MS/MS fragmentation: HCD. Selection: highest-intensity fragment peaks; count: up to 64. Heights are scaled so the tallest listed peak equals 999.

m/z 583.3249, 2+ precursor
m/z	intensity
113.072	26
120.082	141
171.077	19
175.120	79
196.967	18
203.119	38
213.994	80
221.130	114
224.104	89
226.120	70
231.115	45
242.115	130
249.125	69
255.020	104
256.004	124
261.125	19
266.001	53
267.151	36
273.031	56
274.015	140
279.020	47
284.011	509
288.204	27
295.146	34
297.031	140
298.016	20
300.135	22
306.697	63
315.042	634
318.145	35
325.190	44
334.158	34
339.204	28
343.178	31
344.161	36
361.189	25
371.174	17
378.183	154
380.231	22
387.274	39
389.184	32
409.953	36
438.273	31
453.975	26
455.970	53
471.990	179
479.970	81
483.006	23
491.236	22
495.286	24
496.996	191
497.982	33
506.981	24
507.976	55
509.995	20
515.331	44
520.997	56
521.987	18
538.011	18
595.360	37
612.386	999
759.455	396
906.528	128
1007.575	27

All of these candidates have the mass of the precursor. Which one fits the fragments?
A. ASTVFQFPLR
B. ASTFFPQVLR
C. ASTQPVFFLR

B: ASTFFPQVLR.

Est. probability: 0.99
Peak assignments:
120.082: immonium F
175.120: y1
242.115: b3-H2O
288.204: y2
306.697: y5++
325.190: internal-PQV
380.231: y6++
387.274: y3
389.184: b4-H2O
438.273: internal-PQVL
495.286: y8-H2O++
515.331: y4
595.360: y5-NH3
612.386: y5
759.455: y6
906.528: y7
1007.575: y8